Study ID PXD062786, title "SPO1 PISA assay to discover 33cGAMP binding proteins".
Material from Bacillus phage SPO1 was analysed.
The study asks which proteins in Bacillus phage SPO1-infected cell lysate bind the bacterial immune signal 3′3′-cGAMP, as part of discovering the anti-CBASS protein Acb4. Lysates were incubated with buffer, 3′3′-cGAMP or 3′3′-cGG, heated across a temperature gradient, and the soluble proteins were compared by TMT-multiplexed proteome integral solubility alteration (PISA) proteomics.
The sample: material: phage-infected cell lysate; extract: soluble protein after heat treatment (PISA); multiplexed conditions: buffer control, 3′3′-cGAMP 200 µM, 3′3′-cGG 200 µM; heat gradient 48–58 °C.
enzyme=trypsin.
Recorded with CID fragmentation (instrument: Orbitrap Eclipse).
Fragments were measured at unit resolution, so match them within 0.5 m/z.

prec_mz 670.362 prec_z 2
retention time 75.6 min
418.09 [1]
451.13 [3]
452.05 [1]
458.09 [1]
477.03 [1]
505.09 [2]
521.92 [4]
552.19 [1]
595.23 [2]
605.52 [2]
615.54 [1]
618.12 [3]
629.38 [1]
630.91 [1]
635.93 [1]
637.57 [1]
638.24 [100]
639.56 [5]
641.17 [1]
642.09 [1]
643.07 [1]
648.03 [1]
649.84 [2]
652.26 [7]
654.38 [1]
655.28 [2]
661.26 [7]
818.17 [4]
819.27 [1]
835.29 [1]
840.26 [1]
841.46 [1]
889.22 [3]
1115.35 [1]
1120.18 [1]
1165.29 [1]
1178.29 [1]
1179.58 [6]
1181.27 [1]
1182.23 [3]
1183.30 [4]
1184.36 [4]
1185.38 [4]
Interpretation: (tmtpro)-SLIAEAM(ox)ER (confidence 0.40); or something else (confidence 0.60)
Measured neutral mass: 1338.709 Da
Annotated peaks: 451.13: y3+, 521.92: y4+, 618.12: b3+, 889.22: b6+